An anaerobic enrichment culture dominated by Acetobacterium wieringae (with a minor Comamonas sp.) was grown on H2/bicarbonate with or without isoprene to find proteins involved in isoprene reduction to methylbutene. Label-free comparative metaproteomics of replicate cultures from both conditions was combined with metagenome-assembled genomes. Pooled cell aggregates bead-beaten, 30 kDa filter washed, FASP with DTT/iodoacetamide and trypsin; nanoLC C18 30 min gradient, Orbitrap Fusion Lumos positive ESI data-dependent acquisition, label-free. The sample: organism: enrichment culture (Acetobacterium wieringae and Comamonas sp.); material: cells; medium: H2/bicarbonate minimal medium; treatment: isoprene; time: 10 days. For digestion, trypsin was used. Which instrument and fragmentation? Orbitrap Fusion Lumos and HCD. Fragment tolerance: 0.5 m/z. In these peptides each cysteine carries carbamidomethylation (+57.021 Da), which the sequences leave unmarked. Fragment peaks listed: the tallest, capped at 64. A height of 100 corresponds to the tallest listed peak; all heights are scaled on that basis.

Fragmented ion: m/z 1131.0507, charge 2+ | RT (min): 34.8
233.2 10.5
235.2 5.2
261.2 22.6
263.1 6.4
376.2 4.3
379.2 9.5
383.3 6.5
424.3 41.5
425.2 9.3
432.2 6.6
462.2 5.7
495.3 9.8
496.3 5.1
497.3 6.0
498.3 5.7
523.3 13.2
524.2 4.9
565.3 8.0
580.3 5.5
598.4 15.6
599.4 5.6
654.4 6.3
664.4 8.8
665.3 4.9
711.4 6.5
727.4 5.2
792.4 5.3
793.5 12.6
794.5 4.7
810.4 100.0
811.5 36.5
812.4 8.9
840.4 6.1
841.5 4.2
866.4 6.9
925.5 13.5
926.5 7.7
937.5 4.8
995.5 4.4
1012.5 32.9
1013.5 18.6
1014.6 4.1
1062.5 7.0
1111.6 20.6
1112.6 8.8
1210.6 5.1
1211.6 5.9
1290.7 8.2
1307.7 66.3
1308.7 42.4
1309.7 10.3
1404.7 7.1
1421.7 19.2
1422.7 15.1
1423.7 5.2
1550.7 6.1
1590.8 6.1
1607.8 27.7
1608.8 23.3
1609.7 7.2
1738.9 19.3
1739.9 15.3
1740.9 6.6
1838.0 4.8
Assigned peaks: a2 (233.2); b2 (261.2); y3 (383.3); b3 (424.3); b3 13C (425.2); a4 (495.3); y4 (497.3); b4 (523.3); b4 13C (524.2); y5-18 (580.3); y5 (598.4); y5 13C (599.4); b5 (654.4); b6 (711.4); y7-18 (792.4); y7-17 (793.5); y7-17 13C (794.5); y7 (810.4); y7 13C (811.5); b7 (840.4); b7 13C (841.5); y8 (925.5); b8-17 (937.5); y9-17 (995.5); y9 (1012.5); y9 13C (1013.5); y10 (1111.6); y10 13C (1112.6); y11 (1210.6); y12-17 (1290.7); y12 (1307.7); y12 13C (1308.7); y13-17 (1404.7); y13 (1421.7); y13 13C (1422.7); y14 (1550.7); y15-17 (1590.8); y15 (1607.8); y15 13C (1608.8); y16 (1738.9); y16 13C (1739.9); y17 (1838.0)
Sequences that fit:
1. FLYVMGENPVVSDPDTNHVK (99%)
Molecular formula: C101H153N25O32S
Calculated monoisotopic mass: 2260.0834 Da
Share of listed intensity explained: 83%
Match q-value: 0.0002
Residues whose order the peaks leave open: F1-L2, P14-D15, H18-K20